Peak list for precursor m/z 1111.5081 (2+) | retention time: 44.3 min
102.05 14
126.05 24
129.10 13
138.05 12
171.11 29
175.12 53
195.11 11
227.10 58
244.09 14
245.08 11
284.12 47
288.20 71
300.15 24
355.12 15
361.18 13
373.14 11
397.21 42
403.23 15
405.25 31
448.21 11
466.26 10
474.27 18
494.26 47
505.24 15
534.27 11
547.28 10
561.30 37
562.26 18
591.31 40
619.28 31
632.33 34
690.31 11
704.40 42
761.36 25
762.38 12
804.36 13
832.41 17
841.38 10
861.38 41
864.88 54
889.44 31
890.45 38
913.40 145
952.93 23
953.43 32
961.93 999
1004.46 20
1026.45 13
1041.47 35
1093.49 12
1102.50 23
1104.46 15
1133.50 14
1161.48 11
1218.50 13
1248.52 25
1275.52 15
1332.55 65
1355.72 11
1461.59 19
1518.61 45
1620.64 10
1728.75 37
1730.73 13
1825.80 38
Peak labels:
m/z 102.05: imm. E
m/z 171.11: b2
m/z 175.12: y1
m/z 195.11: int(PP)
m/z 227.10: int(EP)
m/z 244.09: int(GEG)
m/z 284.12: int(GEP)
m/z 300.15: b3
m/z 361.18: y3
m/z 397.21: b4
m/z 405.25: int(PPPL)
m/z 448.21: y4
m/z 466.26: a5
m/z 494.26: b5
m/z 505.24: y5
m/z 562.26: y6
m/z 591.31: b6
m/z 619.28: y7
m/z 690.31: y8
m/z 704.40: b7
m/z 804.36: y10
m/z 861.38: y11
m/z 864.88: y22^2+
m/z 913.40: y23^2+
m/z 952.93: y24-H2O^2+
m/z 953.43: y24-H2O^2+ iso1
m/z 961.93: y24^2+
m/z 1026.45: y25^2+
m/z 1102.50: precursor-H2O^2+
m/z 1104.46: y14
m/z 1161.48: y15
m/z 1218.50: y16
m/z 1275.52: y17
m/z 1332.55: y18
m/z 1461.59: y19
m/z 1518.61: y20
m/z 1728.75: y22
m/z 1825.80: y23
Possible sequences: {"LGEPPPLGEGGGGGGEGGGAGGGSGER": "almost certain, 99%"}
Modified residues: none | Precursor error: +0.9 ppm | Intensity explained: 80% | Protein match: Microtubule cross-linking factor 3 (MTCL3, Q5TF21) | Organism: Homo sapiens | Observed mass: 2221.002 Da | Stretches of unproven order: L1-G2, G14-E16, G25-E26

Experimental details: Organism(s): Homo sapiens. Peptides were generated by digestion with trypsin. For these spectra the fragmentation method was HCD.